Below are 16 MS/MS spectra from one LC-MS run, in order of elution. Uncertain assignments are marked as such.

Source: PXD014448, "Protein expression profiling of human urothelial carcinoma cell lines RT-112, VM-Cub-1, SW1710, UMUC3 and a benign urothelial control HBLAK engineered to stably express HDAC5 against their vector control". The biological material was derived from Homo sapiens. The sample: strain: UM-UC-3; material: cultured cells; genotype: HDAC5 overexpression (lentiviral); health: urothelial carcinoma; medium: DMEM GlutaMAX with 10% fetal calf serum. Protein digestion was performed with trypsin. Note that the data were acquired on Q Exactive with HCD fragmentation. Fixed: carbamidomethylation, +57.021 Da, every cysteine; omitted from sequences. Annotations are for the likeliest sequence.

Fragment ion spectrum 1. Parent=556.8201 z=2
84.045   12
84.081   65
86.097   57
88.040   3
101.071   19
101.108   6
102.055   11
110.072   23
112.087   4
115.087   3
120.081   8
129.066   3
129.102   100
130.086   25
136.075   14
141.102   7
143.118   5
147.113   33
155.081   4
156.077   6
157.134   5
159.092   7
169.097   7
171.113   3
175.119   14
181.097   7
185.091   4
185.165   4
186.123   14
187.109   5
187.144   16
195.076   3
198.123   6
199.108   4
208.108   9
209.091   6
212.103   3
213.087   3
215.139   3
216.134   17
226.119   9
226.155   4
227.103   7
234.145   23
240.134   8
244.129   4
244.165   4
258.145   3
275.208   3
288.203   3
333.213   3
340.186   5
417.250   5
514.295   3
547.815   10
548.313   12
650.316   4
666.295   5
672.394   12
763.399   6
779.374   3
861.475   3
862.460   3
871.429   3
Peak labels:
147.11: y1 +K
234.15: y2 +S
333.21: y3 +V
672.39: y6 +PEI
226.12: b2 +QP
129.10: y1-H2O
130.09: y1-NH3
216.13: y2-H2O
208.11: b2-H2O
209.09: b2-NH3
650.32: b6-NH3
763.40: b7-NH3
861.48: b8-H2O
862.46: b8-NH3
101.07: a1
198.12: a2
547.82: parent-H2O²⁺
340.19: int. PEI
84.05: Imm-E-H2O
84.08: Imm-K-NH3
86.10: Imm-L/I
101.11: Imm-K
102.06: Imm-E
548.31: parent-H2O²⁺ M+1
Proposed sequence: QPSKPEIVSK
Chance of being right: 0.99
Lower-ranked matches: n/a

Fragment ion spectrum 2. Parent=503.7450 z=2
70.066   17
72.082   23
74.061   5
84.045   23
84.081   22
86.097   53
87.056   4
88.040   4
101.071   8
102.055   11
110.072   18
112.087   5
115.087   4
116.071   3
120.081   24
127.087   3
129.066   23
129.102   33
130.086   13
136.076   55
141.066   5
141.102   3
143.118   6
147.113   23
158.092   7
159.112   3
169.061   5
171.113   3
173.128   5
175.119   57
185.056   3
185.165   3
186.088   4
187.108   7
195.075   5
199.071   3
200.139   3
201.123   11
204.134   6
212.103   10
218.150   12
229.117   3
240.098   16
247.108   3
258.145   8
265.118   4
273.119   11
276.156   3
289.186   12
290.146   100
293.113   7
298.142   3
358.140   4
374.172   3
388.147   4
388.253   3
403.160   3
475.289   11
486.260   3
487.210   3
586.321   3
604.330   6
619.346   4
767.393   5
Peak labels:
147.11: y1 +K
218.15: y2 +A
289.19: y3 +A
388.25: y4 +V
475.29: y5 +S
604.33: y6 +E
767.39: y7 +Y
240.10: b2 +(pyro)-QQ
403.16: b3 +Y
129.10: y1-H2O
130.09: y1-NH3
200.14: y2-H2O
201.12: y2-NH3
586.32: y6-H2O
84.05: a1
212.10: a2
258.15: int. SVA
72.08: Imm-V
84.08: Imm-K-NH3
101.07: Imm-Q
102.06: Imm-E
136.08: Imm-Y
Proposed sequence: (pyro)-QQYESVAAK
Chance of being right: 0.99
Lower-ranked matches: n/a

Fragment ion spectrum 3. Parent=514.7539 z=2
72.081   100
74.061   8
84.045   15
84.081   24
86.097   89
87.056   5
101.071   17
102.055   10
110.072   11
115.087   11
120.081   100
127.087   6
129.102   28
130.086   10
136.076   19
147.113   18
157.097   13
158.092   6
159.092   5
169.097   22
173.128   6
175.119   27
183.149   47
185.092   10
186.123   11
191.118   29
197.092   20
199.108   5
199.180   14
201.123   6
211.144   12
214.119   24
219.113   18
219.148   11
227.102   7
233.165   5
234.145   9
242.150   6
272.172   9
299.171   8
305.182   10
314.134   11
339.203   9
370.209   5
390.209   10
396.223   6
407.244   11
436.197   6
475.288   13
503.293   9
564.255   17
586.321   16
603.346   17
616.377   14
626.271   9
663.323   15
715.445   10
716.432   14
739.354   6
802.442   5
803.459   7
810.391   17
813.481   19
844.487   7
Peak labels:
175.12: y1 +R
626.27: y4 +QYC
739.35: y5 +L
158.09: y1-NH3
115.09: a2
84.05: Imm-Q-NH3
86.10: Imm-L/I
101.07: Imm-Q
120.08: Imm-F
136.08: Imm-Y
Proposed sequence: AAFLQYCR
Chance of being right: 0.65
Lower-ranked matches: AFALQYCR - 0.20
Apparently also in the isolation window: VNPIQGLASK [z=2] - y1 147.11, b2 214.12, y2 234.15, y3 305.18, y5 475.29, y6 603.35, y7 716.43, y8 813.48

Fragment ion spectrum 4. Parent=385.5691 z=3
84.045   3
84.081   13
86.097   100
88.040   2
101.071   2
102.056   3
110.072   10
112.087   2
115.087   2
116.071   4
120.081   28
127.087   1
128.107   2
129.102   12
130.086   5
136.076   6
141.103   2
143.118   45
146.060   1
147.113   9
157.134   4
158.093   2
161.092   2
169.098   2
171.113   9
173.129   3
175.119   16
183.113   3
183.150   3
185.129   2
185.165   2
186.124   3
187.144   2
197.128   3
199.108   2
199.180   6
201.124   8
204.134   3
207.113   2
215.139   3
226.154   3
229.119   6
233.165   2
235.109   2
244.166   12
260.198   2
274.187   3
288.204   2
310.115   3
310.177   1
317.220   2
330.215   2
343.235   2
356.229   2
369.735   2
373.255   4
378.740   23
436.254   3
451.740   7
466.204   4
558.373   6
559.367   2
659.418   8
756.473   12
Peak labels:
175.12: y1 +R
288.20: y2 +L
129.10: b2²⁺ +KK
369.74: b6²⁺
158.09: y1-NH3
84.05: Imm-E-H2O
84.08: Imm-K-NH3
86.10: Imm-L/I
101.07: Imm-Q
102.06: Imm-E
112.09: Imm-R-NH3
Proposed sequence: KKQQKPELR
Chance of being right: 0.40
Lower-ranked matches: n/a

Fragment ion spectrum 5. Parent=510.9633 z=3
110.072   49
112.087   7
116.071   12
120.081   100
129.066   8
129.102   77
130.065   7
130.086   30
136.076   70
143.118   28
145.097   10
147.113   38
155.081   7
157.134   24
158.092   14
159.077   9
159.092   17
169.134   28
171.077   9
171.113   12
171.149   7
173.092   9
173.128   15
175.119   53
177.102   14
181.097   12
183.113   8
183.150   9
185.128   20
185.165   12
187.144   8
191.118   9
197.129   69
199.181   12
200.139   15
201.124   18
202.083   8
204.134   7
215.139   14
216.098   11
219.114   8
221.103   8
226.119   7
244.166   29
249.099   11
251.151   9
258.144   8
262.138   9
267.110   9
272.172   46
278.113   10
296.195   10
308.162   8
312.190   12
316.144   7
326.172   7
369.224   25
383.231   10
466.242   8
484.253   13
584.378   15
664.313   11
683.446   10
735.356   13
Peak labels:
147.11: y1 +K
262.14: y2 +D
664.31: y6
735.36: y7 +A
200.14: b2 +KA
584.38: b6
683.45: b7 +V
129.10: y1-H2O
130.09: y1-NH3
183.11: b2-NH3
Proposed sequence: KATAVLVIASTDVDK
Chance of being right: 0.90
Lower-ranked matches: n/a

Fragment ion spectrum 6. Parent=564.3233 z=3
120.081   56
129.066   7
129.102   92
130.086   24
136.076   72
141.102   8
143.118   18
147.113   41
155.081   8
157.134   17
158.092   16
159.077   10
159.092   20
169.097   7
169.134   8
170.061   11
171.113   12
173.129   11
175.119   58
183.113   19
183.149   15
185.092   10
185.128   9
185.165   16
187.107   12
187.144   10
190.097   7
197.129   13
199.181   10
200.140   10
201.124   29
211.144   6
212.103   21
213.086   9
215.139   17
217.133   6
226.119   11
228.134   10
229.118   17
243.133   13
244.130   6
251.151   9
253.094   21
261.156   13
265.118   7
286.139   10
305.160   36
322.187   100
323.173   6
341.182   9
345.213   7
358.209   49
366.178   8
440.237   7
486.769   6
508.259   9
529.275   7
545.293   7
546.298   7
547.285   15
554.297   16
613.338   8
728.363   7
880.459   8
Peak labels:
147.11: y1 +K
261.16: y2 +N
358.21: y3 +P
229.12: b2 +LD
880.46: b8
554.30: b10²⁺ +IN
129.10: y1-H2O
130.09: y1-NH3
244.13: y2-NH3
341.18: y3-NH3
545.29: b10-H2O²⁺
201.12: a2
Proposed sequence: LDSGKELHINLIPNK
Chance of being right: 0.90
Lower-ranked matches: n/a

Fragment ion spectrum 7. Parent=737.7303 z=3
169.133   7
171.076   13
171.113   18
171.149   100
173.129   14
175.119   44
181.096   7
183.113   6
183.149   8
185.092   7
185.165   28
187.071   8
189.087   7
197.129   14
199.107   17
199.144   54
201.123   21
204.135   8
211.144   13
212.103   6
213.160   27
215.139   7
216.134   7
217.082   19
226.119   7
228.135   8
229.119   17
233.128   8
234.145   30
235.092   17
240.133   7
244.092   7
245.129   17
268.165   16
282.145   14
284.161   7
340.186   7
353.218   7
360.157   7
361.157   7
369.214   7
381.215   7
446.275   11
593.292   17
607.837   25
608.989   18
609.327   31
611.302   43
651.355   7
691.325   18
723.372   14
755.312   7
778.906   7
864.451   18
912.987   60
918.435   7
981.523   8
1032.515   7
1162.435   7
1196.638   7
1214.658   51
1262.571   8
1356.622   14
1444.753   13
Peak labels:
234.15: y2 +SK
1214.66: y11
607.84: y11²⁺
1444.75: y13 +TE
864.45: y16²⁺ +PSV
912.99: y17²⁺ +P
199.14: b2 +VV
216.13: y2-H2O
1196.64: y11-H2O
268.17: b3-H2O
369.21: b4-H2O
171.15: a2
282.15: int. PPS
284.16: int. PSV
381.22: int. PPSV
611.30: int. PPSVTE
Proposed sequence: VVSTPPSVTEPPEKELSTVSK
Chance of being right: 0.90
Lower-ranked matches: n/a

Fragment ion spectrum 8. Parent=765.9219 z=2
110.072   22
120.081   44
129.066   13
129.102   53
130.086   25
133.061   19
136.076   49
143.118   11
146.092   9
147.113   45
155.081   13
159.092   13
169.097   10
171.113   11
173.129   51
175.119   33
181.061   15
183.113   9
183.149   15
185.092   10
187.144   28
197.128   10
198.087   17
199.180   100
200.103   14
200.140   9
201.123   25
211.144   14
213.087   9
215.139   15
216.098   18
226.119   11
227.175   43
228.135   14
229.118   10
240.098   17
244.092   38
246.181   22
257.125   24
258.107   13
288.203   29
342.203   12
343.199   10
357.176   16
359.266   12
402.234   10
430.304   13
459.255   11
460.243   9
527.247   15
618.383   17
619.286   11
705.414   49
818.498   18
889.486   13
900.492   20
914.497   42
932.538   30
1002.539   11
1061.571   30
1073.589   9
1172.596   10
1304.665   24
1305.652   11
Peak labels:
147.11: y1 +K
246.18: y2 +V
359.27: y3 +L
430.30: y4 +A
618.38: y6 +ST
705.41: y7 +S
818.50: y8 +L
932.54: y9 +N
1061.57: y10 +E
1304.67: y12 +DQ
227.18: b2 +IL
342.20: b3 +D
129.10: y1-H2O
130.09: y1-NH3
199.18: a2
357.18: int. LDQ
Proposed sequence: ILDQENLSSTALVK
Chance of being right: 0.99
Lower-ranked matches: n/a

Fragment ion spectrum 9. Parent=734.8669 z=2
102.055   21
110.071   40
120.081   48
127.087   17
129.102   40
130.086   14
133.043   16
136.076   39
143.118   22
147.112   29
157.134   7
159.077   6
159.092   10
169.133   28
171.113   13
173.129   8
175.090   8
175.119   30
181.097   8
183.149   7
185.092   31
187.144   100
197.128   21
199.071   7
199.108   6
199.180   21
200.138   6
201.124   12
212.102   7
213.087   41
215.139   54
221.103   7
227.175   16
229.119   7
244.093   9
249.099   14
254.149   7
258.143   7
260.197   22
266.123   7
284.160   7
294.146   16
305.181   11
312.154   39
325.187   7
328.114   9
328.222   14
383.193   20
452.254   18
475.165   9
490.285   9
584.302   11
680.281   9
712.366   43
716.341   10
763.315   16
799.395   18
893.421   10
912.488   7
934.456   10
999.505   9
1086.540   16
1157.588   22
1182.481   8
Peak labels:
147.11: y1 +K
305.18: y3 +GT
452.25: y4 +F
712.37: y6 +PY
799.40: y7 +S
912.49: y8 +L
999.51: y9 +S
1086.54: y10 +S
1157.59: y11 +A
213.09: b2 +DP
312.15: b3 +V
383.19: b4 +A
129.10: y1-H2O
130.09: y1-NH3
294.15: b3-H2O
185.09: a2
284.16: a3
258.14: int. VAS
120.08: Imm-F
136.08: Imm-Y
Proposed sequence: DPVASSLSPYFGTK
Chance of being right: 0.99
Lower-ranked matches: n/a

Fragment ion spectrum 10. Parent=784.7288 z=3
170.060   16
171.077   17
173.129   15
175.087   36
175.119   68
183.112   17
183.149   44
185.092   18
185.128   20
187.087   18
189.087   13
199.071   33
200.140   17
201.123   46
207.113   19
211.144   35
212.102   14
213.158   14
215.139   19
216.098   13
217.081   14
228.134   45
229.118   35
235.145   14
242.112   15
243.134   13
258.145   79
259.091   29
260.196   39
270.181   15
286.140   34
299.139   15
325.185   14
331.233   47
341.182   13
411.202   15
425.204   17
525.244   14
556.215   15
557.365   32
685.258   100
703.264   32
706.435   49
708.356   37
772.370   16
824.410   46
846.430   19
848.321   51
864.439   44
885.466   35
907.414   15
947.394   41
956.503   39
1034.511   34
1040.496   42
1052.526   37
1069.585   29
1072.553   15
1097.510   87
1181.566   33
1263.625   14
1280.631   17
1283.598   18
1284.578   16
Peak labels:
260.20: y2 +IK
331.23: y3 +A
824.41: y7
1040.50: y9 +SE
1097.51: y10 +G
1283.60: y11 +W
185.13: b2 +AL
885.47: b8
956.50: b9 +A
1069.59: b10 +I
Proposed sequence: ALKENITDAIWGSESNYEAIK
Chance of being right: 0.90
Lower-ranked matches: n/a

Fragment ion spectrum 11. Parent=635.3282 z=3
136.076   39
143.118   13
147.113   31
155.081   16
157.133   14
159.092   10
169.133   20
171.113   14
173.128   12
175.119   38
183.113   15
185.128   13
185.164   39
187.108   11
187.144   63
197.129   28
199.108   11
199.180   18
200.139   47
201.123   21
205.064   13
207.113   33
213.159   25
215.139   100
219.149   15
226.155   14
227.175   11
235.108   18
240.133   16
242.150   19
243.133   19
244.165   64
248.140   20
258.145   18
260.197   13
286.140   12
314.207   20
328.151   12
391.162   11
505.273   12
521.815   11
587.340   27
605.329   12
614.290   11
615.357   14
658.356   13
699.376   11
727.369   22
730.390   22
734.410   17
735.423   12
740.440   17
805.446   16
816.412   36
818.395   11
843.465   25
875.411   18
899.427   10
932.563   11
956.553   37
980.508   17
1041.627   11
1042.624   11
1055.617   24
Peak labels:
175.12: y1 +R
658.36: y5
818.40: y6 +C
875.41: y7 +G
242.15: b2 +LQ
Proposed sequence: LQVLVEEAFGCQLQNR
Chance of being right: 0.90
Lower-ranked matches: n/a

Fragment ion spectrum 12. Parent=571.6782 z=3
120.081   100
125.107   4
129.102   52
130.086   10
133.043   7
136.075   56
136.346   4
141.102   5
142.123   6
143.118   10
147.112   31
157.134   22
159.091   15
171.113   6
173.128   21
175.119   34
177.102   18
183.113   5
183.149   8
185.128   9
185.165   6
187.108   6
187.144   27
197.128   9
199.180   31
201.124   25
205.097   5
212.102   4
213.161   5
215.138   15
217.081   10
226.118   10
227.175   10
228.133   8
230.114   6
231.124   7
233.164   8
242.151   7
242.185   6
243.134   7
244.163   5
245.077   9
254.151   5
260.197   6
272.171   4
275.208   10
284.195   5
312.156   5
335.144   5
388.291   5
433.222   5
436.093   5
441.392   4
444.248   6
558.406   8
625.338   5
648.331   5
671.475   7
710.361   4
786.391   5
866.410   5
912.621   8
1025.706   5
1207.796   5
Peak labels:
147.11: y1 +K
275.21: y2 +K
388.29: y3 +L
671.48: y6 +LAV
912.62: y9 +GAL
1025.71: y10 +L
215.14: b2 +LT
444.25: b4 +QT
129.10: y1-H2O
130.09: y1-NH3
197.13: b2-H2O
187.14: a2
Proposed sequence: LTQTDELGALLAVLKK
Chance of being right: 0.99
Lower-ranked matches: n/a

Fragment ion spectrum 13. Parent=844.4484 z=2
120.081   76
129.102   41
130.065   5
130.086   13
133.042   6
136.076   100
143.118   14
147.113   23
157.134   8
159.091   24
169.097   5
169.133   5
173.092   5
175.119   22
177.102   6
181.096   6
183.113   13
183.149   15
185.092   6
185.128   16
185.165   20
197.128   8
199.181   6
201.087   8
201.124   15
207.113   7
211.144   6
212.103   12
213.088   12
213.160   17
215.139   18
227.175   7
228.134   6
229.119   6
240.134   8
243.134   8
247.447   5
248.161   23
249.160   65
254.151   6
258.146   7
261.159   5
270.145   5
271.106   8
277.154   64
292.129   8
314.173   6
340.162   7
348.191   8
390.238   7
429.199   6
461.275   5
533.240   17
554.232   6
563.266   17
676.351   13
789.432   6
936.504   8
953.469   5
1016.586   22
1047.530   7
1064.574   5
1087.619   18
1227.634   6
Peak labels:
147.11: y1 +K
248.16: y2 +T
563.27: y5 +AED
676.35: y6 +L
789.43: y7 +L
936.50: y8 +F
1227.63: y10 +YQ
277.15: b2 +LY
390.24: b3 +I
461.28: b4 +A
129.10: y1-H2O
130.09: y1-NH3
1047.53: y9-NH3
249.16: a2
157.13: int. IA-CO
173.09: int. AE-CO
185.13: int. IA
199.18: int. LL-CO
201.09: int. AE
227.18: int. LL
261.16: int. FL
292.13: int. YQ
314.17: int. LAE
348.19: int. YIA
429.20: int. LAED
120.08: Imm-F
136.08: Imm-Y
Proposed sequence: LYIAYQFLLAEDTK
Chance of being right: 0.99
Lower-ranked matches: n/a

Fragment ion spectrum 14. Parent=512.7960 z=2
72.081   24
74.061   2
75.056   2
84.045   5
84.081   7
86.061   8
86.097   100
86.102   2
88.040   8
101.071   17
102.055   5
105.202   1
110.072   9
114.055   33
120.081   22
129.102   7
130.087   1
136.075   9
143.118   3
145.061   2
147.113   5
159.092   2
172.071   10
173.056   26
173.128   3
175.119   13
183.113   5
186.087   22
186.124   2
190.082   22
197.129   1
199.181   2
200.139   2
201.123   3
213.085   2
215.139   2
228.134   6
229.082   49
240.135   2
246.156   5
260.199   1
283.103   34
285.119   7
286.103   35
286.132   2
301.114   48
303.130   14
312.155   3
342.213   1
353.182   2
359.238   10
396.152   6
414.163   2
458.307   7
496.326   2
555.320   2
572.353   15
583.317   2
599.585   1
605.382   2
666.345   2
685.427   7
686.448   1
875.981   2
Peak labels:
175.12: y1 +R
246.16: y2 +A
359.24: y3 +L
458.31: y4 +V
572.35: y5 +N
685.43: y6 +L
666.35: b6
342.21: y3-NH3
555.32: y5-NH3
84.05: a1
312.16: a3
72.08: Imm-V
86.10: Imm-L/I
88.04: Imm-D
101.07: Imm-Q
Proposed sequence: (pyro)-QDLLNVLAR
Chance of being right: 0.99
Lower-ranked matches: n/a

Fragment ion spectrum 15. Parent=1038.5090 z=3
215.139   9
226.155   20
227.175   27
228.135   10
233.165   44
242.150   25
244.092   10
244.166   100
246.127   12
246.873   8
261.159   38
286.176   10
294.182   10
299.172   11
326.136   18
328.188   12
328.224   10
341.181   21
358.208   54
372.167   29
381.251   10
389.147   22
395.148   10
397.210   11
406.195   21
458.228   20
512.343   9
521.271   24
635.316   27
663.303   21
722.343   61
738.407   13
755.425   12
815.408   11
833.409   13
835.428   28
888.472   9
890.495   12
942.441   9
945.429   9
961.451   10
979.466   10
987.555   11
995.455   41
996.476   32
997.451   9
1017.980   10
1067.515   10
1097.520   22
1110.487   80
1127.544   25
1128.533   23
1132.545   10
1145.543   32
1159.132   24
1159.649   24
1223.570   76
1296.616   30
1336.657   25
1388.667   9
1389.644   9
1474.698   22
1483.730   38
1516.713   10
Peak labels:
244.17: y2 +PK
358.21: y3 +N
521.27: y4 +Y
635.32: y5 +N
722.34: y6 +S
835.43: y7 +L
995.46: y8 +C
1110.49: y9 +D
1223.57: y10 +L
1336.66: y11 +I
1483.73: y12 +F
227.18: b2 +LL
328.22: b3 +T
512.34: b5 +AL
755.43: b7 +NE
1145.54: b10 +CTE
1388.67: b12 +WG
1516.71: b13 +Q
226.16: y2-H2O
341.18: y3-NH3
381.25: b4-H2O
738.41: b7-NH3
1127.54: b10-H2O
1128.53: b10-NH3
215.14: int. LT
228.14: int. LN
233.17: int. IF-CO
242.15: int. QI
244.09: int. NE
261.16: int. IF
286.18: int. LTA
299.17: int. ALN
372.17: int. WGQ
389.15: int. LDC
Proposed sequence: LLTALNECTEWGQIFILDCLSNYNPK at M+1
Chance of being right: 0.90
Lower-ranked matches: n/a

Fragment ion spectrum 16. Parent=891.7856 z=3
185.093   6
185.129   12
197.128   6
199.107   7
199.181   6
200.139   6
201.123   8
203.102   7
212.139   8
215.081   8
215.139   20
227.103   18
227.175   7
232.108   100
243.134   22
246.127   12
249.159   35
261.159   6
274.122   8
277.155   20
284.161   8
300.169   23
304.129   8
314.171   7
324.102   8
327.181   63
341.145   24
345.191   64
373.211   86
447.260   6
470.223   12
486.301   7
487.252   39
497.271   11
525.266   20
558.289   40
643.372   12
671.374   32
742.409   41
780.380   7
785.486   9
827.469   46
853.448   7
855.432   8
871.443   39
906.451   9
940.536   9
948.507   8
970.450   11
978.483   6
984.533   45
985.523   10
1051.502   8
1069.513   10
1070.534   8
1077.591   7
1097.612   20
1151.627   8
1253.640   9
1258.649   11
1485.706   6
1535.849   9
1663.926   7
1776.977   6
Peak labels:
373.21: y3 +PEK
487.25: y4 +N
558.29: y5 +A
671.37: y6 +L
742.41: y7 +A
871.44: y8 +E
984.53: y9 +I
1097.61: y10 +I
277.16: b2 +YL
855.43: b7
970.45: b8 +D
1069.51: b9 +V
1253.64: b11 +LA
470.22: y4-NH3
327.18: y6-H2O²⁺
853.45: y8-H2O
1051.50: b9-H2O
249.16: a2
185.13: int. LA
197.13: int. LT-H2O
199.11: int. PE-CO
199.18: int. II-CO
201.12: int. SL
215.14: int. LT
227.10: int. PE
227.18: int. II
243.13: int. IE
246.13: int. CI-CO
274.12: int. CI
314.17: int. IEA
324.10: int. YC
341.15: int. NPE
447.26: int. VLAY
Proposed sequence: YLTSLNYDVLAYCIIEALANPEK
Chance of being right: 0.99
Lower-ranked matches: n/a